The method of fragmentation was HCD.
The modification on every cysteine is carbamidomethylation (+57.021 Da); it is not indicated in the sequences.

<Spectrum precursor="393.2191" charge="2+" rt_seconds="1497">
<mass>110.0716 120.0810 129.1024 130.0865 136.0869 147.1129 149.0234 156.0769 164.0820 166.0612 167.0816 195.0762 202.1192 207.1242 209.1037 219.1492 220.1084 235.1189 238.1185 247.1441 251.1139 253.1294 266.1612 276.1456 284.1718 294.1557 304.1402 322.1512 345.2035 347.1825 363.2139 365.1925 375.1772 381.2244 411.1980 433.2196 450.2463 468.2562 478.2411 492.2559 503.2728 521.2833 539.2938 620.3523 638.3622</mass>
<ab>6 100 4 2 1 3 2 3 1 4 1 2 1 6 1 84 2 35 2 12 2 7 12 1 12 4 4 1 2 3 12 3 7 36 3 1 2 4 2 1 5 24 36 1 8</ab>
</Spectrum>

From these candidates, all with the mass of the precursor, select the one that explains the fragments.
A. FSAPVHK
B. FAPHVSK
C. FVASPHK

C (FVASPHK).

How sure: 99%
Peak assignments: imm(H) 110.0716; imm(F) 120.0810; y1-18 129.1024; y1-17 130.0865; y1 147.1129; internal PH-28 207.1242; a2 219.1492; internal PH 235.1189; b2 247.1441; y2-18 266.1612; y2 284.1718; internal SPH-18 304.1402; internal SPH 322.1512; y3-18 363.2139; y3 381.2244; y4-18 450.2463; y4 468.2562; y5-18 521.2833; y5 539.2938; y6-18 620.3523; y6 638.3622